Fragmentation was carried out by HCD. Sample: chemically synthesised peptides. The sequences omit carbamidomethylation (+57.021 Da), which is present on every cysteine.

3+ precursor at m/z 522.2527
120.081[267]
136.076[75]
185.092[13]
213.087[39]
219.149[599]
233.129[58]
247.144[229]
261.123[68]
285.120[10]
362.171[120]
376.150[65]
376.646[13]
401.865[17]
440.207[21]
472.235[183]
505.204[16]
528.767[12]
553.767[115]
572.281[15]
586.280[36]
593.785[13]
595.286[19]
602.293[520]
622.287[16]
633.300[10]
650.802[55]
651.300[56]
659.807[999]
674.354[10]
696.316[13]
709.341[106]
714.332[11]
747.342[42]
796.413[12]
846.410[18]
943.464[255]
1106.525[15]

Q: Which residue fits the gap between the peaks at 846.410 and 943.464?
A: Subtraction gives 97.054, which matches the residue mass of proline (P) (97.053).

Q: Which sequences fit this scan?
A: FVDPYPVNKYGHE, probability 99%

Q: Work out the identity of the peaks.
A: imm(F) = 120.081, imm(Y) = 136.076, int(DP-CO) = 185.092, int(DP) = 213.087, a2 = 219.149, int(PY-CO) = 233.129, b2 = 247.144, int(PY) = 261.123, y2 = 285.120, b3 = 362.171, int(DPY) = 376.150, y10³⁺ = 401.865, y11³⁺ = 440.207, y8²⁺ = 472.235, y4 = 505.204, y9²⁺ = 553.767, y10-NH3²⁺ = 593.785, y10²⁺ = 602.293, b5 = 622.287, y5 = 633.300, y11-H2O²⁺ = 650.802, y11-NH3²⁺ = 651.300, y11²⁺ = 659.807, y6 = 747.342, y7 = 846.410, y8 = 943.464, y9 = 1106.525